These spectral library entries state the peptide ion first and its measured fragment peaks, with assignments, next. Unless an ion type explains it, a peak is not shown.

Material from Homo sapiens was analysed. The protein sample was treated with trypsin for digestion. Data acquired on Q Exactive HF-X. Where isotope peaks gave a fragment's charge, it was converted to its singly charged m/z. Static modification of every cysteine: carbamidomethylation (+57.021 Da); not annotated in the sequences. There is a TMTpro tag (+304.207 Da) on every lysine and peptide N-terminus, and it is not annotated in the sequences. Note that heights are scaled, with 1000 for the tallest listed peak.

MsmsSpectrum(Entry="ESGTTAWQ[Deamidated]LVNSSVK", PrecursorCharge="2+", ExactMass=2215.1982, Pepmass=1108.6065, x=[159.092, 305.214, 316.129, 406.263, 434.257, 451.320, 521.290, 550.390, 578.311, 637.421, 651.365, 679.359, 724.453, 752.413, 762.396, 780.406, 821.472, 823.451, 833.435, 838.496, 851.444, 937.565, 1009.529, 1037.522, 1050.649, 1138.569, 1148.557, 1166.567, 1179.692, 1251.654, 1261.641, 1279.651, 1365.771, 1378.719, 1436.808, 1492.762, 1537.857, 1579.795, 1747.888, 1782.965], ab=[103, 316, 52, 88, 500, 1000, 161, 261, 102, 276, 67, 253, 361, 49, 100, 347, 62, 97, 176, 599, 708, 264, 163, 373, 213, 83, 53, 819, 191, 48, 44, 460, 166, 289, 39, 108, 37, 40, 40, 42], label=["W immonium", "cleaved tag", "internal-WQ[Deamidated]", "a1+", "b1+", "y1+", "b2+", "y2+", "b3+", "y3+", "a4+", "b4+", "y4+", "a5+", "b5-H2O+", "b5+", "y5-NH3+", "a6+", "b6-H2O+", "y5+", "b6+", "y6+", "a7+", "b7+", "y7+", "a8+", "b8-H2O+", "b8+", "y8+", "a9+", "b9-H2O+", "b9+", "y9+", "b10+", "y10+", "b11+", "y11+", "b12+", "b14-H2O+", "y14+"])
Est. probability: 0.99

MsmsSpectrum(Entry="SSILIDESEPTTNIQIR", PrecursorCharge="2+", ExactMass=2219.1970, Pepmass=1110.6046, x=[158.093, 175.119, 216.098, 288.203, 305.214, 364.252, 392.247, 414.199, 416.262, 451.285, 461.270, 479.279, 529.346, 564.369, 574.354, 592.364, 677.454, 705.448, 744.439, 818.532, 925.513, 933.561, 942.538, 943.540, 1062.603, 1071.579, 1149.632, 1158.614, 1260.671, 1269.644, 1278.676, 1287.657, 1402.682, 1515.767, 1628.851, 2220.207], ab=[54, 371, 42, 45, 206, 61, 301, 71, 58, 52, 61, 418, 48, 191, 100, 499, 65, 573, 64, 226, 56, 318, 396, 455, 122, 86, 90, 322, 93, 113, 264, 827, 469, 361, 357, 1000], label=["y1-NH3+", "y1+", "internal-TN", "y2+", "cleaved tag", "a1+", "b1+", "internal-PTTN", "y3+", "a2+", "b2-H2O+", "b2+", "y4+", "a3+", "b3-H2O+", "b3+", "a4+", "b4+", "y6+", "b5+", "y8-NH3+", "b6+", "y8+", "y8+ 13C", "b7+", "y9+", "b8+", "y10+", "b9-H2O+", "y11-H2O+", "b9+", "y11+", "y12+", "y13+", "y14+", "precursor+"])
Est. probability: 0.99